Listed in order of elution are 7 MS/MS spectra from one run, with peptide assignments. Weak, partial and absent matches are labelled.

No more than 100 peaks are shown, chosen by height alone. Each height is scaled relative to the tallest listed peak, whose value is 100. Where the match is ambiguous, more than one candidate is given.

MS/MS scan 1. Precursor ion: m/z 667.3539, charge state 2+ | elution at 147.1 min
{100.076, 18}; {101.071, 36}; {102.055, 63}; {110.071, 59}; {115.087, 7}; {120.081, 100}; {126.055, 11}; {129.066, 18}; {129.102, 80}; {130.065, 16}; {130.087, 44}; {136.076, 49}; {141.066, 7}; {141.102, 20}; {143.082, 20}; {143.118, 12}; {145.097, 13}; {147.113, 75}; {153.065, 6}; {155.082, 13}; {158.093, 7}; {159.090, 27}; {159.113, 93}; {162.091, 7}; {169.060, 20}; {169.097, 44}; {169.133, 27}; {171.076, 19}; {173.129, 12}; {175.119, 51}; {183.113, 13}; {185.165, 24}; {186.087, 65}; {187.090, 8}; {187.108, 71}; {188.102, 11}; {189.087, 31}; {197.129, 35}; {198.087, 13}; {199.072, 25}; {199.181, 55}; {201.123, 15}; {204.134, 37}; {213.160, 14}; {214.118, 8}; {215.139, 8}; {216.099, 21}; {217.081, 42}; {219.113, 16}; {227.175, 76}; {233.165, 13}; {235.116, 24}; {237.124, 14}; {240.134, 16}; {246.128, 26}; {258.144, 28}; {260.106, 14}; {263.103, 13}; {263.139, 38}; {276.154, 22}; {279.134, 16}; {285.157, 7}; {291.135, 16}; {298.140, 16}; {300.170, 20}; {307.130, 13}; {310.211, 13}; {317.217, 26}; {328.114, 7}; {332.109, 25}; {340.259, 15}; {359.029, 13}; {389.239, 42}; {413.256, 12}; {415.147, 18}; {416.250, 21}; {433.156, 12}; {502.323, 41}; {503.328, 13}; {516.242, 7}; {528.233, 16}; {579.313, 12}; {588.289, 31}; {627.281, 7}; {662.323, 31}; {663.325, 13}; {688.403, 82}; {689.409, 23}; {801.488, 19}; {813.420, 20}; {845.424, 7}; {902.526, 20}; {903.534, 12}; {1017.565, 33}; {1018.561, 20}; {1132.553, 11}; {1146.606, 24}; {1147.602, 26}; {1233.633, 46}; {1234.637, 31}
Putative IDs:
- VSEDTIWLLEK selected as M+1 [secure, 99%]
Explained intensity: 40%
Observed mass: 1332.693 Da (M+1 peak)
Ions assigned:
102.055,imm E
129.102,y1-H2O
130.087,y1-NH3
147.113,y1
159.090,imm W
159.113,a2
169.097,b2-H2O
187.108,b2
258.144,y2-H2O
276.154,y2
298.140,b3-H2O
332.109,int(SED)
389.239,y3
413.256,int(IWL)
433.156,int(SEDT)
502.323,y4
503.328,y4 M+1
516.242,int(DTIW)
688.403,y5
689.409,y5 M+1
801.488,y6
902.526,y7
903.534,y7 M+1
1017.565,y8
1018.561,y8 M+1
1146.606,y9
1147.602,y9 M+1
1233.633,y10
1234.637,y10 M+1

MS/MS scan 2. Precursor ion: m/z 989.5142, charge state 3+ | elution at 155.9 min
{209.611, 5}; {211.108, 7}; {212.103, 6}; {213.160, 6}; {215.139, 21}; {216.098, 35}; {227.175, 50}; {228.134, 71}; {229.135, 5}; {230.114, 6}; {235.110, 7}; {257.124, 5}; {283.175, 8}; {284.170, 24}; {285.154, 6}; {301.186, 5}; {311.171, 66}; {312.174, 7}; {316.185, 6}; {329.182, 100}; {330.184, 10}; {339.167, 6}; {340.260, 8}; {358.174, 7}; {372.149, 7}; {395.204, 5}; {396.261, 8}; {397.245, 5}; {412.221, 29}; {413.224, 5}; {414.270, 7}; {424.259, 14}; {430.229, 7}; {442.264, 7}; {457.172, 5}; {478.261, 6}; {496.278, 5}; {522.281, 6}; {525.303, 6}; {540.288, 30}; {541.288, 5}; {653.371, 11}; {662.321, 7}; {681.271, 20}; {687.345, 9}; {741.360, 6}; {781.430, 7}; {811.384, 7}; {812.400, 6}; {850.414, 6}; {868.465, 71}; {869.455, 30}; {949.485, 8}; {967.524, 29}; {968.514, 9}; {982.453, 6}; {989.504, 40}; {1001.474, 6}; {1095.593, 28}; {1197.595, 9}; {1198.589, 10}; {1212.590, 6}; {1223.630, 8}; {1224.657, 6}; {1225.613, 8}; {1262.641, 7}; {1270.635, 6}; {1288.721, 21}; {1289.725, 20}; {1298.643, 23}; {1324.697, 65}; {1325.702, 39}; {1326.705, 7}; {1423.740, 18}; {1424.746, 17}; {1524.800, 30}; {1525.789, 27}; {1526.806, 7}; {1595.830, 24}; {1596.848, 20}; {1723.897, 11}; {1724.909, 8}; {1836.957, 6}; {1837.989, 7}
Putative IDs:
- INTLTSQNEQLQATVTQQVSQIQQHK selected as M+1 [probable, 90%]
- INTLTSQN[Deamidated]EQLQATVTQQVSQIQQHK [outside chance, 5%]
Explained intensity: 67%
Organism: Taeniopygia guttata
Observed mass: 2965.521 Da (M+1 peak)
Ions assigned for the first candidate:
211.108,b2-NH3
212.103,int(TQ-H2O)
215.139,int(TL)
216.098,int(NT)
228.134,b2
229.135,b2 M+1
230.114,int(TQ)
257.124,int(QQ)
284.170,y2
301.186,a3
311.171,b3-H2O
312.174,b3-H2O M+1
316.185,int(TLT)
329.182,b3
330.184,b3 M+1
372.149,int(QNE)
395.204,y3-NH3
412.221,y3
413.224,y3 M+1
414.270,a4
424.259,b4-H2O
430.229,int(NTLT)
442.264,b4
525.303,b5-H2O
540.288,y4
541.288,y4 M+1
653.371,y5
741.360,b7-NH3
781.430,y6
868.465,y7
967.524,y8
1001.474,b9
1095.593,y9
1223.630,y10
1225.613,b11-NH3
1262.641,y22++
1324.697,y11
1325.702,y11 M+1
1326.705,y11 M+2
1423.740,y12
1424.746,y12 M+1
1524.800,y13
1595.830,y14
1723.897,y15
1724.909,y15 M+1
1836.957,y16

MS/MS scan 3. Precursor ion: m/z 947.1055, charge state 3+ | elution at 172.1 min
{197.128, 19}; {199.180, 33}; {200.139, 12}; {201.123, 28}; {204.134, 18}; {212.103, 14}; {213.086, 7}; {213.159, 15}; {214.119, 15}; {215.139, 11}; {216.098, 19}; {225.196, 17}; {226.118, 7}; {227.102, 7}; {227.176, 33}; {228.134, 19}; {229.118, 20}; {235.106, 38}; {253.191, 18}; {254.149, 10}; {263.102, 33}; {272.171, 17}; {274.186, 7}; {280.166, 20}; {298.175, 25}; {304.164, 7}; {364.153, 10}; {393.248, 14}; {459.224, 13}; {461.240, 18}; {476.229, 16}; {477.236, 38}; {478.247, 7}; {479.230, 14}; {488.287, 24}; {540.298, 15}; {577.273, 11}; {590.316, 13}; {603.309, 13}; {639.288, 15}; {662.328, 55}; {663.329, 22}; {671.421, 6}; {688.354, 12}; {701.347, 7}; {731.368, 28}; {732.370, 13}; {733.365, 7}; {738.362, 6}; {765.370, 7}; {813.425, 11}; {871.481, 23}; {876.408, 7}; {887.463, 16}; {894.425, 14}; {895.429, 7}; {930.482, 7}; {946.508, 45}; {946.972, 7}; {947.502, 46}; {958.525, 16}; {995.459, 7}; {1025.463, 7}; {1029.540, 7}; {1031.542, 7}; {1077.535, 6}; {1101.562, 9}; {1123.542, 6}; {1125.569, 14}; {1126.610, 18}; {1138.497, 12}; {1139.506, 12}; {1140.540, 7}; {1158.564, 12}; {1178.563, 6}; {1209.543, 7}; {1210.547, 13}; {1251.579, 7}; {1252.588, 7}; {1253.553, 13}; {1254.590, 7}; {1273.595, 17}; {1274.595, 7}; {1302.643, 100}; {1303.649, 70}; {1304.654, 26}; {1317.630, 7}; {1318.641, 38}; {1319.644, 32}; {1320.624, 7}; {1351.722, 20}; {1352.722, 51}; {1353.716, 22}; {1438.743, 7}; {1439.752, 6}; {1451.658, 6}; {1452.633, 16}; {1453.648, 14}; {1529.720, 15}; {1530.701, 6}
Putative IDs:
- DLESEGLMADEVQAVQQQEVYGM[Oxidation]PR selected as M+1 [favoured, 80%]
Observed mass: 2838.295 Da (M+1 peak)
Ions assigned:
201.123,a2
229.118,b2
272.171,y2
476.229,y4
639.288,y5
738.362,y6
995.459,y8
1251.579,y10
1252.588,y10 M+1

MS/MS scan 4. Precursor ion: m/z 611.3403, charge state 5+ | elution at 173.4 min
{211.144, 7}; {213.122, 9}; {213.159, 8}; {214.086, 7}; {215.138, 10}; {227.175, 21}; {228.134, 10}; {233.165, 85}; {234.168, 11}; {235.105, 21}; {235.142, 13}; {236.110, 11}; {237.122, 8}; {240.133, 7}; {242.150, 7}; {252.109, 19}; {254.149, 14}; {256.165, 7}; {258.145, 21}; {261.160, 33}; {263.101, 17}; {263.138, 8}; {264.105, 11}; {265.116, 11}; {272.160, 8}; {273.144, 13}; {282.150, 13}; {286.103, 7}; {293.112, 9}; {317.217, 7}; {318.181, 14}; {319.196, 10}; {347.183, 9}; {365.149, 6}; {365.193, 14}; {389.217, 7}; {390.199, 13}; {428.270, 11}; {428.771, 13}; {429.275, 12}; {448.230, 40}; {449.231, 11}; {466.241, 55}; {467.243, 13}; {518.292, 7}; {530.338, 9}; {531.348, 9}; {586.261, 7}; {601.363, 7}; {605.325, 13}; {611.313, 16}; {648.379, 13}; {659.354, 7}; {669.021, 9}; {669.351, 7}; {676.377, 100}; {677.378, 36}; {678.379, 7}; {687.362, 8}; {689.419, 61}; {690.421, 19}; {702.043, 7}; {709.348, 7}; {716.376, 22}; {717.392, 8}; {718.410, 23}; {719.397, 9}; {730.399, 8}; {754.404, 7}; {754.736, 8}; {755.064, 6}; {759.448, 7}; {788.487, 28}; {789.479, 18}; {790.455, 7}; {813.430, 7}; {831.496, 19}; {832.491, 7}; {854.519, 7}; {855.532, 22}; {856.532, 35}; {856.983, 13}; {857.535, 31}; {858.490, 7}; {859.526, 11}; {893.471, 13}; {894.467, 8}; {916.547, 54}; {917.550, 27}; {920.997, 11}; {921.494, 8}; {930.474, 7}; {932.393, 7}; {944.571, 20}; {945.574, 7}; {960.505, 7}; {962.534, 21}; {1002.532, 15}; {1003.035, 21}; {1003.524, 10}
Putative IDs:
- HNITPLLSAVYEGHVSC[Carbamidomethyl]VKLLLSKGADK selected as M+3 [secure, 99%]
Explained intensity: 38%
Organism: Taeniopygia guttata
Observed mass: 3051.665 Da (M+3 peak)
Ions assigned:
240.133,int(SAV-H2O)
252.109,b2
254.149,int(LSA-H2O)
258.145,int(SAV)
272.160,int(LSA)
273.144,b5-H2O++
282.150,b5++
347.183,b3-H2O
365.193,b3
390.199,y4
448.230,b4-H2O
449.231,b4-H2O M+1
466.241,b4
467.243,b4 M+1
518.292,y5
605.325,y6
648.379,a6
659.354,b6-NH3
676.377,b6
677.378,b6 M+1
678.379,b6 M+2
718.410,y7
754.404,y21+++
754.736,y21+++ M+1
755.064,y21+++ M+2
831.496,y8
858.490,b8-H2O
920.997,y17++
921.494,y17++ M+1
944.571,y9
945.574,y9 M+1
1002.532,y18++
1003.035,y18++ M+1

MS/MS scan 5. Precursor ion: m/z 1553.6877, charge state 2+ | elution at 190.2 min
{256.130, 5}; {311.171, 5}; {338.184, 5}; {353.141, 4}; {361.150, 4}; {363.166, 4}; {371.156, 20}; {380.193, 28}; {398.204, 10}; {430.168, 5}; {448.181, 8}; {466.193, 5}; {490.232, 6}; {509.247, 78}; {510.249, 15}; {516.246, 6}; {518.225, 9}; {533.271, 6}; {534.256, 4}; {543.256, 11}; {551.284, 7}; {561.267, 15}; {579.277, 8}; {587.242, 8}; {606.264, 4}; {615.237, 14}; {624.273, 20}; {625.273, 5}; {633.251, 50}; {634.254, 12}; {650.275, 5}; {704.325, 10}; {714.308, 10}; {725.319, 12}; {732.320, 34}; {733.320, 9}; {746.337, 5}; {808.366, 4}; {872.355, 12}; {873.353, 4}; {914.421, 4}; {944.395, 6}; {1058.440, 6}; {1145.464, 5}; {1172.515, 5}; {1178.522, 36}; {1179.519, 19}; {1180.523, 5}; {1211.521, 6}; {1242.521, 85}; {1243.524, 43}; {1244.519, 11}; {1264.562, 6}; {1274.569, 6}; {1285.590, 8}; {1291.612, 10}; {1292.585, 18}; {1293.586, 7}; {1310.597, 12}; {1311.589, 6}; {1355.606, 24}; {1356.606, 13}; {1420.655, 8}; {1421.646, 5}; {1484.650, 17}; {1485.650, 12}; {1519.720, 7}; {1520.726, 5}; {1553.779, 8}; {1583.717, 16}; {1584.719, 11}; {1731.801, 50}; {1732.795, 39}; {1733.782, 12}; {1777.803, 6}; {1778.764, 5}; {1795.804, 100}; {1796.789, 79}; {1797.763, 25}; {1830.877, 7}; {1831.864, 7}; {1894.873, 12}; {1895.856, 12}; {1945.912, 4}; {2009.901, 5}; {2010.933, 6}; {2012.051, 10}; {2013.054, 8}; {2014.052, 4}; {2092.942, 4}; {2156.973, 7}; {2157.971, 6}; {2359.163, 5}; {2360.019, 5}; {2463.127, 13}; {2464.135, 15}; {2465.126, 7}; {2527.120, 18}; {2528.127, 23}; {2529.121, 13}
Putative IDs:
- AGSYSLPASDFDVPDVELPSWM[Oxidation]TN[Deamidated]GNYR selected as M+1 [probable, 90%]
Explained intensity: 70%
Organism: Taeniopygia guttata
Observed mass: 3105.361 Da (M+1 peak)
Ions assigned:
256.130,int(PAS)
338.184,y2
361.150,b4-H2O
371.156,int(PASD)
448.181,b5-H2O
466.193,b5
509.247,y4
510.249,y4 M+1
518.225,int(PASDF)
551.284,a6
561.267,b6-H2O
579.277,b6
624.273,y5
625.273,y5 M+1
633.251,int(PASDFD)
634.254,int(PASDFD) M+1
725.319,y6
872.355,y7
873.353,y7 M+1
1058.440,y8
1145.464,y9
1178.522,y10-CH4SO
1179.519,y10-CH4SO M+1
1180.523,y10-CH4SO M+2
1211.521,b12
1242.521,y10
1243.524,y10 M+1
1244.519,y10 M+2
1291.612,y11-CH4SO
1292.585,b13-H2O
1293.586,b13-H2O M+1
1310.597,b13
1355.606,y11
1356.606,y11 M+1
1420.655,y12-CH4SO
1421.646,y12-CH4SO M+1
1484.650,y12
1485.650,y12 M+1
1519.720,y13-CH4SO
1520.726,y13-CH4SO M+1
1583.717,y13
1584.719,y13 M+1
1731.801,y15-CH4SO
1732.795,y15-CH4SO M+1
1777.803,y15-H2O
1778.764,y15-NH3
1795.804,y15
1830.877,y16-CH4SO
1894.873,y16
2009.901,y17
2156.973,y18
2157.971,y18 M+1
2463.127,y22-CH4SO
2464.135,y22-CH4SO M+1
2465.126,y22-CH4SO M+2
2527.120,y22
2528.127,y22 M+1
2529.121,y22 M+2

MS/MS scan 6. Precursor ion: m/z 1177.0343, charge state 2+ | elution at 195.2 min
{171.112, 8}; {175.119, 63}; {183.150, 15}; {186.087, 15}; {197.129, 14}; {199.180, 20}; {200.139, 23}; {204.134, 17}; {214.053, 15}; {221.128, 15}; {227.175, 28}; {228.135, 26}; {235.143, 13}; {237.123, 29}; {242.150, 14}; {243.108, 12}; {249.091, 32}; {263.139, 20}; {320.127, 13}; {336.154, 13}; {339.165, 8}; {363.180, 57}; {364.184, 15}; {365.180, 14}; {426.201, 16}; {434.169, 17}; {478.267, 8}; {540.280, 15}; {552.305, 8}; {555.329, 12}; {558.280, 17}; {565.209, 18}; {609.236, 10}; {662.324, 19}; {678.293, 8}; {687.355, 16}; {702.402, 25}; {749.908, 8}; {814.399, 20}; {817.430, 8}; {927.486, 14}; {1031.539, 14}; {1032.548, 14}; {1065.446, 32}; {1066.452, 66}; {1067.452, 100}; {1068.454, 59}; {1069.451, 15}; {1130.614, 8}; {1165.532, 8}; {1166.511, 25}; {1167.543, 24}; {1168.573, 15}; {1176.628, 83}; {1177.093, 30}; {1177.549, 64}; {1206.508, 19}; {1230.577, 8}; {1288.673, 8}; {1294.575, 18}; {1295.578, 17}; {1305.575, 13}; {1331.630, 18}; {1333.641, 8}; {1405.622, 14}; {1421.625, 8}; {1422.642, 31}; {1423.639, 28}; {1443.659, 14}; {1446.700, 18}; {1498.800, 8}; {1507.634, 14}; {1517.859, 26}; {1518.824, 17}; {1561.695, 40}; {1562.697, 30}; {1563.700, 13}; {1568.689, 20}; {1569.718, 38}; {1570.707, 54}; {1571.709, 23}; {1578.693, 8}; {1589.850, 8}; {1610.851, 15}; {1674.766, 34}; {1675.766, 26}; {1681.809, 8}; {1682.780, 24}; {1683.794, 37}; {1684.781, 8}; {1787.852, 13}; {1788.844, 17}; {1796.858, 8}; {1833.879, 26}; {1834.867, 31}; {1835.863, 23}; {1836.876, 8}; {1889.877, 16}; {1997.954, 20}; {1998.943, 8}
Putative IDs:
- TM[Oxidation]ANMLIDDTSSEIFDELYK selected as M+1 [secure, 99%]
Explained intensity: 17%
Organism: Taeniopygia guttata
Observed mass: 2352.054 Da (M+1 peak)
Ions assigned:
249.091,b2
320.127,b3
434.169,b4
552.305,y4
565.209,b5
678.293,b6
814.399,y6
927.486,y7
1167.543,parent-H2O++
1230.577,y10
1331.630,y11
1561.695,y13
1562.697,y13 M+1
1563.700,y13 M+2
1674.766,y14
1675.766,y14 M+1
1787.852,y15
1788.844,y15 M+1

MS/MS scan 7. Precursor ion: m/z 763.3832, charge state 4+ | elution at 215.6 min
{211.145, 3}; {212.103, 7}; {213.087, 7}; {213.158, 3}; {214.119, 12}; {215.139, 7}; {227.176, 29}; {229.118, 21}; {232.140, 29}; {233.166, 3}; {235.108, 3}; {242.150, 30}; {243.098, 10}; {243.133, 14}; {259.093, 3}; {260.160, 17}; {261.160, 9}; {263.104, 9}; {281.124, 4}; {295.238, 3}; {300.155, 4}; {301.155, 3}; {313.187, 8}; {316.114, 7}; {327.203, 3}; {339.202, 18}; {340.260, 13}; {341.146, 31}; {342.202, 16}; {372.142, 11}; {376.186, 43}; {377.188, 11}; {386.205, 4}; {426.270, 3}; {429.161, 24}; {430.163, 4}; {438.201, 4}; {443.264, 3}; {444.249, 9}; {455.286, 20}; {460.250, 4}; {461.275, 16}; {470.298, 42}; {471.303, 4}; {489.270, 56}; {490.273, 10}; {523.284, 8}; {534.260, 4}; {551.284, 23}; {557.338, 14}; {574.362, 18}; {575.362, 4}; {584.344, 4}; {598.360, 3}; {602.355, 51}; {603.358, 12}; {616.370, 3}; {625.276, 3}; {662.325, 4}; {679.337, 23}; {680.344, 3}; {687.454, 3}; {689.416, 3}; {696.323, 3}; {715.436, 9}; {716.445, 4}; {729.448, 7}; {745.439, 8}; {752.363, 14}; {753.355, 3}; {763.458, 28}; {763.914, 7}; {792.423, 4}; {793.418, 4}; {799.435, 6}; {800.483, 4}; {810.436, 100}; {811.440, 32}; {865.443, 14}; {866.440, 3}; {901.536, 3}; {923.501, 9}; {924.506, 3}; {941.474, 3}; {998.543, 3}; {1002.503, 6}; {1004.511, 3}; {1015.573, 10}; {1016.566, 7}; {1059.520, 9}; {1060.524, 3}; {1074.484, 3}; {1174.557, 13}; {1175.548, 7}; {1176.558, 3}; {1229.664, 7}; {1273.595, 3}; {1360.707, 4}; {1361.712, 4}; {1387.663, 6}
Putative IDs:
- VEDNSVNFHFILFVNVDGHLYELDGR selected as M+2 [favoured, 75%]
- VEDNSVNFHFILFVN[Deamidated]VDGHLYELDGR selected as M+1 [outside chance, 5%]
Observed mass: 3049.504 Da (M+2 peak)
Ions assigned for the first candidate:
229.118,b2
232.140,y2
460.250,y4
752.363,y6
865.443,y7
866.440,y7 M+1
1002.503,y8
1059.520,y9
1060.524,y9 M+1
1174.557,y10
1387.663,y12

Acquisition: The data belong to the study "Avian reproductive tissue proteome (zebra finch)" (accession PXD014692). Organism: Taeniopygia guttata. Gonads dounced in RIPA buffer, 150 µg protein run on NuPAGE gel, 4 molecular-weight fractions per sample, in-gel trypsin digestion, StageTip desalting; EASY-nLC 1200 C18 215-min gradient, Q Exactive HF Top20 DDA, MaxQuant LFQ. Recorded for this sample: run type: fraction series; extract: RIPA buffer protein extract, SDS-PAGE in-gel tryptic digest. The peptides come from proteins digested with trypsin. Fragmentation was done with HCD.